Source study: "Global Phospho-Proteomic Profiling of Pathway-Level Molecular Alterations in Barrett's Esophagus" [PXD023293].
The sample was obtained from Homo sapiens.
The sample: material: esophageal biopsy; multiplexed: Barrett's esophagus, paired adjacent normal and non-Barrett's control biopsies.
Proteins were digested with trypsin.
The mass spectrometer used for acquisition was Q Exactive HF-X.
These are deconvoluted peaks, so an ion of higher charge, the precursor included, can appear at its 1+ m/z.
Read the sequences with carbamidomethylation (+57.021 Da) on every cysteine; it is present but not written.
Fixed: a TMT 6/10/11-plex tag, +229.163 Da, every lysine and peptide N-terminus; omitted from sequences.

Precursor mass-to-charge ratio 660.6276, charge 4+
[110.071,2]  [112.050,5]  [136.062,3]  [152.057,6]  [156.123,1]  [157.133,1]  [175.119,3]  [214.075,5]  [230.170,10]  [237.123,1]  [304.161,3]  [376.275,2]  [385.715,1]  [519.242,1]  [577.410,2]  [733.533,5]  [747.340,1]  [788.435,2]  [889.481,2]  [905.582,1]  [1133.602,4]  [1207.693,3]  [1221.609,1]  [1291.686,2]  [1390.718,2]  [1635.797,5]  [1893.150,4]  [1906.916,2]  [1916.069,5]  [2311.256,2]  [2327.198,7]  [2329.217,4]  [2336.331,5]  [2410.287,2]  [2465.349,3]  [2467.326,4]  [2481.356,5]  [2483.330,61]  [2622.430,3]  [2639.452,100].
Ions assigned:
- y1, 175.119
- y2, 304.161
- y5, 747.340
- y14, 2311.256
- b10, 1893.150
- b13, 2336.331
- imm H, 110.071
- cleaved tag, 230.170
Peptide call: VLEQHKLNKDQWEER
Confidence: 0.90
Other possibilities: none
Chemical formula: C109[13C]12H194N29[15N]3O33; Monoisotopic mass: 2638.4800 Da; Precursor mass error: +0.5 ppm; Protein: Moesin (MSN, P26038); Species: Homo sapiens; Measured neutral mass: 2638.481 Da; Order taken from the database: L2-D10, Q11-E13